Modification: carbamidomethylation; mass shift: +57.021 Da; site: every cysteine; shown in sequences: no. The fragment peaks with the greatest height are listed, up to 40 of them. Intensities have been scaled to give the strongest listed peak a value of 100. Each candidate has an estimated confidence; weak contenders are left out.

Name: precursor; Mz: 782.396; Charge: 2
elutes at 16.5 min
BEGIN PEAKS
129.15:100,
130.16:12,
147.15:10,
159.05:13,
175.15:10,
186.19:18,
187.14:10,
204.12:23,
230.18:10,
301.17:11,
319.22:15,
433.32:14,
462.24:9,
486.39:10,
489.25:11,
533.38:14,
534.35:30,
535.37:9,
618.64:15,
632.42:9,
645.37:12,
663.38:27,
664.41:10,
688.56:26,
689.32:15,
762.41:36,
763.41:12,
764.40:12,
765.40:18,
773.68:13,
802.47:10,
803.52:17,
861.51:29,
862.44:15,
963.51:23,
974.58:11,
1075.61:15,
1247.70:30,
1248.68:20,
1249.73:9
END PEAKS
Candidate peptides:
  STKGDTLVVETNDGK | near certain, 99%
Elemental formula: C64H110N18O27; Explained intensity: 71%; Cleavages seen: 12 of 14; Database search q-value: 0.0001; Neutral mass: 1562.777 Da; Residues the ladder does not order: S1-T2, G4-D5
Fragment annotation: 147.15 -> y1 +K, 204.12 -> y2 +G, 319.22 -> y3 +D, 433.32 -> y4 +N, 534.35 -> y5 +T, 663.38 -> y6 +E, 762.41 -> y7 +V, 861.51 -> y8 +V, 974.58 -> y9 +L, 1075.61 -> y10 +T, 1247.70 -> y12 +GD, 688.56 -> y13^2 +K, 489.25 -> b5, 802.47 -> b8 +TLV, 129.15 -> y1-H2O, 186.19 -> y2-H2O, 301.17 -> y3-H2O, 645.37 -> y6-H2O, 773.68 -> precursor-H2O^2, 535.37 -> y5 13C, 664.41 -> y6 13C, 763.41 -> y7 13C, 862.44 -> y8 13C, 1248.68 -> y12 13C

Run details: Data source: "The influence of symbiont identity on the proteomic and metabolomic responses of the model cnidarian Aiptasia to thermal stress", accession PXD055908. The biological source of the sample is Exaiptasia diaphana. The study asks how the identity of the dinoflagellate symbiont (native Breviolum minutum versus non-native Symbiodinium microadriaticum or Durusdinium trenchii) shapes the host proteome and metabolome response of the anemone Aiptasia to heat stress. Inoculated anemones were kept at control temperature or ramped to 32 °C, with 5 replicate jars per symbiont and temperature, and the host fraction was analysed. Sample conditions: material: host tissue fraction (symbionts removed). Proteolysis: trypsin. Spectra were acquired by HCD fragmentation; the instrument was Orbitrap Fusion Lumos. MS2 resolution: low (0.5 m/z tolerance).